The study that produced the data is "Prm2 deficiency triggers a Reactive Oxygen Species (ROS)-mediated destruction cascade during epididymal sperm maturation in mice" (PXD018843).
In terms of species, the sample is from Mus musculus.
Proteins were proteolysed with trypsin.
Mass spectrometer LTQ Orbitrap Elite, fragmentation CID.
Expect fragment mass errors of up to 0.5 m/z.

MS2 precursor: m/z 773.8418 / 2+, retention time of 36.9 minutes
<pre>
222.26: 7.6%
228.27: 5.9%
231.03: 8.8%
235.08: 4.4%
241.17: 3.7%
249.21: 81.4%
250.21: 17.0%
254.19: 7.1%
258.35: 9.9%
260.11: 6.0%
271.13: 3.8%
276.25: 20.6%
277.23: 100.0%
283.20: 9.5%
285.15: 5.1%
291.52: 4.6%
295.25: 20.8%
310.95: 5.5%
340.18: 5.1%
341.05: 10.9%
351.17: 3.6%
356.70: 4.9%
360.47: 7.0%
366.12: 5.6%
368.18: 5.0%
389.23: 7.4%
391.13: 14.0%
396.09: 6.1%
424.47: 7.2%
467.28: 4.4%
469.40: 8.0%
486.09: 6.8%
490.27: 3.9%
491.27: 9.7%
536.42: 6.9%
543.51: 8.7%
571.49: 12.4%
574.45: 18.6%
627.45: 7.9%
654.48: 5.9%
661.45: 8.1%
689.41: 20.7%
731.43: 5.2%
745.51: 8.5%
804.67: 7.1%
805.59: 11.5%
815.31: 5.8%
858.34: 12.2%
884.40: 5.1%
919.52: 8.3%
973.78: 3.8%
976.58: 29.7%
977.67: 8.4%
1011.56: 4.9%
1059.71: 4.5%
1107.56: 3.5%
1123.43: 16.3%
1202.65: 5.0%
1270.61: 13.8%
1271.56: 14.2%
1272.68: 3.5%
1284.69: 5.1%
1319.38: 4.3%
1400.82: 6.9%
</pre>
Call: LYFM[Oxidation]GDDDGQLEK (very high)
Modified residues: oxidation on M4
Molecular formula: C67H99N15O25S
Monoisotopic mass: 1545.6657 Da
Measured neutral mass: 1545.669 Da
Peptide ends: one end was not made by the enzyme
Peaks accounted for: a2 at 249.21; y2 at 276.25; b2 at 277.23; y3 at 389.23; b4 at 571.49; y5 at 574.45; y6 at 689.41; b7 at 858.34; y8 at 919.52; y9 at 976.58; y9+i at 977.67; y10 at 1123.43; y11 at 1270.61; b11 at 1271.56; b11+i at 1272.68